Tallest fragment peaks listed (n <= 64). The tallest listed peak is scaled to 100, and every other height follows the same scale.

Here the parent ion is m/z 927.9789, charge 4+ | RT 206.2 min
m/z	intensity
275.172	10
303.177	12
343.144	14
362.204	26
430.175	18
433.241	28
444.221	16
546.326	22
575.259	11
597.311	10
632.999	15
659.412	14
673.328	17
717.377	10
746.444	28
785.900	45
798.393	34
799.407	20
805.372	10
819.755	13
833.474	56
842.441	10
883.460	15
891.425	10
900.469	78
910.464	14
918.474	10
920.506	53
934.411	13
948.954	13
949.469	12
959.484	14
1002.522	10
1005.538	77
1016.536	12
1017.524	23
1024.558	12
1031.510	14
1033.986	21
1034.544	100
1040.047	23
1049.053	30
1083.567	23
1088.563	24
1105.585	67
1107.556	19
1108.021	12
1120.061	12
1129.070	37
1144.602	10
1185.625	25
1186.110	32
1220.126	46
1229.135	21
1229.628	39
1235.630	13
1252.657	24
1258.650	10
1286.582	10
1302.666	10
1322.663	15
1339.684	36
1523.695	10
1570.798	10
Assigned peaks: y3 = 275.172, y4 = 362.204, y5 = 433.241, y6 = 546.326, y7 = 659.412, y8 = 746.444, y9 = 833.474, y10 = 920.506, y11 = 1034.544, y12 = 1105.585, y13 = 1252.657, y14 = 1339.684, y24++ = 1258.650, b8 = 798.393, b12++ = 597.311, b17++ = 900.469, b18+++ = 632.999, b19++ = 1005.538, b20++ = 1049.053, b21++ = 1129.070, b22++ = 1185.625, b23++ = 1229.135, b23+++ = 819.755, b24++ = 1302.666, b27+++ = 959.484, y11-H2O = 1016.536, y11-NH3 = 1017.524, y12-NH3 = 1088.563, y13-NH3 = 1235.630, y14-NH3 = 1322.663, b20-H2O++ = 1040.047, b21-H2O++ = 1120.061, b23-H2O++ = 1220.126, b23++ isotope = 1229.628
First choice: DKGPEGTIPGQLILHNEPISC[+57.0215]LSFANSSSLLASGAK
Est. probability: 99%
Could also be: none
PTMs: carbamidomethylation on C21; Calculated monoisotopic mass: 3707.8829 Da; Error: +1.0 ppm; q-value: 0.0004; Precursor neutral mass: 3707.886 Da; Order taken from the database: D1-I8, P9-L12, I13-E17, G34-K36

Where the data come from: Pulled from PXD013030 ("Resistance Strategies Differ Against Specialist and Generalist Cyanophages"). Sample conditions: organism: Synechococcus; treatment: cyanophage infection. Proteins were proteolysed with trypsin. The peptide ions were fragmented by HCD; the mass spectrometer was Q Exactive.